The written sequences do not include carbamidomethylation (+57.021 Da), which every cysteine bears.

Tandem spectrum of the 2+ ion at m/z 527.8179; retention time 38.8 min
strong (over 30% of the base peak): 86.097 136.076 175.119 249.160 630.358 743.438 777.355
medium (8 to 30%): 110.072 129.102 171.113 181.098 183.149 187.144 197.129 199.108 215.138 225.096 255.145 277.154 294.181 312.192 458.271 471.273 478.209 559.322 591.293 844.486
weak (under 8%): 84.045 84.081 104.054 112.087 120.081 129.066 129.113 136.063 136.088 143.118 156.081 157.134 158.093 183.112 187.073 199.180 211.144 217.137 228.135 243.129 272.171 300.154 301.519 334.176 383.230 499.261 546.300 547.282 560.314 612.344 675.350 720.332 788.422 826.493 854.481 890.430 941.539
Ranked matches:
1. IPTIATSVPR: almost certain, 99%
Modified residues: none | Theoretical neutral mass: 1053.6182 Da | Error: +2.8 ppm | Intensity explained: 41% | Protein: NADPH-dependent 2,4-dienoyl-CoA reductase (OGH68_19155, A0ABY6I8Q9) | Position in protein: 269-278 | Order not fixed by the main ion series: S7-V8
Peak labels: 86.097 Imm-L/I | 112.087 Imm-R-NH3 | 129.113 Imm-R | 158.093 y1-NH3 | 175.119 y1 | 183.149 a2 | 211.144 b2 | 255.145 y2-NH3 | 272.171 y2 | 294.181 b3-H2O | 312.192 b3 | 383.230 PTIA internal | 458.271 y4 | 471.273 y9^2+ | 559.322 y5 | 612.344 y6-H2O | 630.358 y6 | 743.438 y7 | 844.486 y8 | 941.539 y9
Likely co-fragmented peptide: YLGELGMDR (2+), giving 277.154 b2 | 334.176 b3 | 478.209 y4 | 591.293 y5 | 720.332 y6 | 777.355 y7

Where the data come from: Species: Streptomyces peucetius subsp. caesius. The peptides come from proteins digested with trypsin. The instrument in this experiment was Q Exactive HF; ions were fragmented by HCD.